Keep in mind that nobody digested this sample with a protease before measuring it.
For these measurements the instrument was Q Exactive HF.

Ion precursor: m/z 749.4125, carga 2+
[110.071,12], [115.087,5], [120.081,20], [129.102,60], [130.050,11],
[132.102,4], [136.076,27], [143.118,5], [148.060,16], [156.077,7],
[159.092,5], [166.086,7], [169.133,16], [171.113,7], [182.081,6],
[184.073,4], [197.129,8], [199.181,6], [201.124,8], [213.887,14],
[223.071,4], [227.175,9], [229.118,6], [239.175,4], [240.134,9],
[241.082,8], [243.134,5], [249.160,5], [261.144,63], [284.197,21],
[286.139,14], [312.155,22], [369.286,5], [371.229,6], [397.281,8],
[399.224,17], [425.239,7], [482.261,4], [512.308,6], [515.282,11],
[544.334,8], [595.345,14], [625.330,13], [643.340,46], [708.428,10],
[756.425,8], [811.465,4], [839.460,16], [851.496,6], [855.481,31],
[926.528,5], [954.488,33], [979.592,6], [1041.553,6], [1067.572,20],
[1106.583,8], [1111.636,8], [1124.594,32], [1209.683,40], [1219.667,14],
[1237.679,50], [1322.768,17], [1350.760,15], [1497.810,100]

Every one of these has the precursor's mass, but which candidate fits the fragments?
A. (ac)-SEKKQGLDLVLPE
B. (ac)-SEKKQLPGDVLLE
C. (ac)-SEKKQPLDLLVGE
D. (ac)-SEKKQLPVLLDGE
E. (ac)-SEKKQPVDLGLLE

E, that is, (ac)-SEKKQPVDLGLLE. Matches (b and y ions) = 8 for A, 11 for B, 7 for C, 8 for D and 14 for E.

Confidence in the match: 95%
Peak identities:
m/z 1497.81: p
m/z 261.14: y2
m/z 1237.68: b11
m/z 643.34: b5
m/z 1209.68: a11
m/z 954.49: b8
m/z 1124.59: b10
m/z 855.48: y8
m/z 312.16: int PVD
m/z 284.20: int LGL
m/z 1067.57: b9
m/z 399.22: int DLGL
m/z 1322.77: a12
m/z 148.06: y1
m/z 839.46: b7
m/z 169.13: int PV-CO
m/z 1350.76: b12
m/z 1219.67: b11-H2O
m/z 286.14: int DLG
m/z 595.35: int PVDLGL
m/z 625.33: b5-H2O
m/z 130.05: b1
m/z 515.28: b4
m/z 227.18: int LL
m/z 397.28: int LGLL
m/z 1111.64: y10
m/z 1106.58: b10-H2O
m/z 544.33: y5
m/z 201.12: int DL-CO
m/z 241.08: b2-H2O
m/z 197.13: int PV
m/z 425.24: int PVDL
m/z 171.11: int LG
m/z 199.18: int LL-CO
m/z 229.12: int DL
m/z 143.12: int LG-CO
m/z 243.13: y2-H2O
m/z 482.26: int PVDLG
m/z 811.47: a7